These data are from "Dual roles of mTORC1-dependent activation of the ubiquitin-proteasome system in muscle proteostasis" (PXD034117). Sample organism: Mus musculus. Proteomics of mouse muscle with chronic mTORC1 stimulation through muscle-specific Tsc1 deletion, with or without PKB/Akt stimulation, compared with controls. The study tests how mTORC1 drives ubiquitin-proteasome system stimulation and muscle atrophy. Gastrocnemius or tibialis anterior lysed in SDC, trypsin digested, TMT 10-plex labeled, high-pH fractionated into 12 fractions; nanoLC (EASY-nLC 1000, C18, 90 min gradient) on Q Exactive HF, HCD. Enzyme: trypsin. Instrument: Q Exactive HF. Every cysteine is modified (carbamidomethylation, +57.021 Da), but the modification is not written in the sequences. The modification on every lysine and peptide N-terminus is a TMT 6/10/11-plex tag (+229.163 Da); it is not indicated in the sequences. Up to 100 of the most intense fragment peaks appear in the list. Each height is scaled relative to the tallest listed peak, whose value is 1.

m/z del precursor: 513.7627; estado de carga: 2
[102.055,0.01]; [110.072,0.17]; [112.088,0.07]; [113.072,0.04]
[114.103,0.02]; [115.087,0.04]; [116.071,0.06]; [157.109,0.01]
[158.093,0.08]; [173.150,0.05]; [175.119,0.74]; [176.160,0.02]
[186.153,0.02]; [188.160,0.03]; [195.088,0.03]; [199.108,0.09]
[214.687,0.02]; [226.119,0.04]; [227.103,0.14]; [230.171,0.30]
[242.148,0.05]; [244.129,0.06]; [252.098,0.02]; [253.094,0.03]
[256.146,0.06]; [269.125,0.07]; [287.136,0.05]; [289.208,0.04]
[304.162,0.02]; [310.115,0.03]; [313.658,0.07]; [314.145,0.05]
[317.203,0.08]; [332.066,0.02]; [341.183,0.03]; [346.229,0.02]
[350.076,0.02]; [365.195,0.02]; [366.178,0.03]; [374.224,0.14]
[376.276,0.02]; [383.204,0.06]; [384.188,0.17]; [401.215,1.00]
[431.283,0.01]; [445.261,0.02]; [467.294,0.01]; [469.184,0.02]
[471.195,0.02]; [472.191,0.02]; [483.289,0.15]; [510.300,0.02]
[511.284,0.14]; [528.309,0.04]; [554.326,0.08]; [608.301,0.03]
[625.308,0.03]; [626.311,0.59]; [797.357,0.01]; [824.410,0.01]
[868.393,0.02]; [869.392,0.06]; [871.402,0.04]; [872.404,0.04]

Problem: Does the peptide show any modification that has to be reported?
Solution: None to report.

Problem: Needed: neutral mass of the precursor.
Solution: The m/z less the proton mass (1.00728), all multiplied by 2, is 1025.511 Da.

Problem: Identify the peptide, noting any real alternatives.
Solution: SGHDPER [firm]

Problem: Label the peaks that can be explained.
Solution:
- 102.055: immonium E
- 110.072: immonium H
- 112.088: immonium R-17
- 157.109: y1-18
- 158.093: y1-17
- 175.119: y1
- 195.088: internal-GH
- 199.108: internal-PE-28
- 227.103: internal-PE
- 230.171: intact tag
- 253.094: internal-HD
- 287.136: y2-17
- 289.208: a1
- 304.162: y2
- 310.115: internal-GHD
- 313.658: b4^2
- 317.203: b1
- 346.229: a2
- 374.224: b2
- 383.204: y3-18
- 384.188: y3-17
- 401.215: y3
- 483.289: a3
- 511.284: b3
- 608.301: b4-18
- 626.311: b4

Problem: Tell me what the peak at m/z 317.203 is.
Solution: At m/z 317.203: b1, corresponding to the first residue (S), charge 1+.

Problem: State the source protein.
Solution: Nicotinamide/nicotinic acid mononucleotide adenylyltransferase 3 (Nmnat3, Q99JR6), residues 167 to 173.

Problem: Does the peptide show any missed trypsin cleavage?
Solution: None were missed.